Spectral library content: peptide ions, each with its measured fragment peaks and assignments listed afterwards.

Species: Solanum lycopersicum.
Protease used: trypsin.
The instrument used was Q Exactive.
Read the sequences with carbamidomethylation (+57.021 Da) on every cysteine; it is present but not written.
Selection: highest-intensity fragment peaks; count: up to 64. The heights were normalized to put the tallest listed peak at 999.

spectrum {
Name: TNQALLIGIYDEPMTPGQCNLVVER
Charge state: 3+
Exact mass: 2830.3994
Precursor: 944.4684
mz;RA;annotation
115.0873;21;
120.0807;99;
136.0754;125;Y immonium
147.1128;23;
175.1187;108;y1
185.1285;22;internal AL
197.1286;36;
200.1025;20;internal QA
201.1057;47;internal PM-28
216.0979;34;b2
226.0052;28;
227.1019;22;internal EP
229.1007;120;internal PM
233.0963;20;internal MT
245.0771;24;internal DE
279.0976;27;internal YD
284.1957;26;internal LIG
304.1624;105;y2
314.1456;26;internal NQA
330.1503;141;internal PMT
344.1553;73;b3
403.2284;150;y3
408.1438;28;
415.1923;141;b4
440.2140;22;
483.2593;23;
502.3008;85;y4
510.2628;30;b5-18
511.2524;23;b5-17
528.2787;128;b5
586.2984;441;y10(2+)
596.3412;33;
606.3255;25;
624.3404;102;b6-17
636.8213;141;y11(2+)
641.3618;125;b6
709.4351;25;
729.4193;81;y6
737.4301;29;
738.4323;30;
741.8654;76;y13-18(2+)
750.8769;25;y13(2+)
751.3649;33;
754.4464;85;b7
764.9184;35;
765.4104;37;
811.4736;70;b8
889.4556;101;y7
1017.5212;31;y8
1074.5409;136;y9
1089.5553;43;
1091.5691;30;
1132.5460;28;
1154.5643;34;y10-17
1171.5890;999;y10
1245.6451;37;
1272.6389;110;y11
1404.6703;29;
1500.7273;171;y13
1529.7977;32;
}
Confidence: 90%

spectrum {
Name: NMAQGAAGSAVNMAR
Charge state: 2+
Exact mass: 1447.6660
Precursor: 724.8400
mz;RA;annotation
129.1027;191;
130.0861;28;
136.0753;37;
147.1125;114;
153.0656;28;
170.0928;287;
175.1189;122;y1
186.0870;54;internal QG
189.0862;30;
200.1032;61;internal AQ
218.0963;297;a2
229.0647;104;b2-17
244.1662;135;
246.0907;570;b2
246.1562;41;y2
248.1602;49;
257.1253;121;internal AQG
258.0899;28;
283.1401;34;
287.0983;30;
300.1024;47;b3-17
317.1274;343;b3
328.0988;39;
346.1095;59;
377.1950;37;y3
461.1331;112;
475.2902;32;
491.2412;111;y4
556.2245;34;b6-17
584.7844;34;
590.3097;121;y5
661.3480;111;y6
748.3788;125;y7
805.3964;655;y8
834.4374;111;
876.4351;652;y9
898.4331;112;
947.4786;223;y10
1004.4955;999;y11
1091.5493;44;
1115.5249;109;y12-17
1132.5519;445;y12
1203.5840;309;y13
}
Confidence: 99%